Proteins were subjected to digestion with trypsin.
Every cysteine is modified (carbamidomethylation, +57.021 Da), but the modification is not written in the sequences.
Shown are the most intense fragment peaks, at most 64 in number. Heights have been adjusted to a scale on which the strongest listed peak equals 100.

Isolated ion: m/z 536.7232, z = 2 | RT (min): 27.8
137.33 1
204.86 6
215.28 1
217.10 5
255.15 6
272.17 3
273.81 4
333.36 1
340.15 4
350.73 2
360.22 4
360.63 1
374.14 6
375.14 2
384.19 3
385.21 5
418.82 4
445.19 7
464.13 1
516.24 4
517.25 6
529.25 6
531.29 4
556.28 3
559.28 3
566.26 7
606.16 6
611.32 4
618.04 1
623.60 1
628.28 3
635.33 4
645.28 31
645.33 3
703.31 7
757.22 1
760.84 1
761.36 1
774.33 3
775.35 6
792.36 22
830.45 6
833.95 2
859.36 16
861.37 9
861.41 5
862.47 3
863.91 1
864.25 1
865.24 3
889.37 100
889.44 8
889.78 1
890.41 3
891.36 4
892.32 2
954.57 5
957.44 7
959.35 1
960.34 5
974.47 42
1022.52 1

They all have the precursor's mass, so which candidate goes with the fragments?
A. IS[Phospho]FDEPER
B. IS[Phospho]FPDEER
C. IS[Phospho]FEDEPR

C, that is, IS[Phospho]FEDEPR. Per candidate, the matched b and y ions number 3 for A, 3 for B and 5 for C.

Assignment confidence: 99%
Peak identities:
255.15 → y2-NH3
272.17 → y2
384.19 → y3-NH3
516.24 → y4
645.28 → y5
774.33 → y6-H2O
792.36 → y6
861.37 → y7-H3PO4
959.35 → y7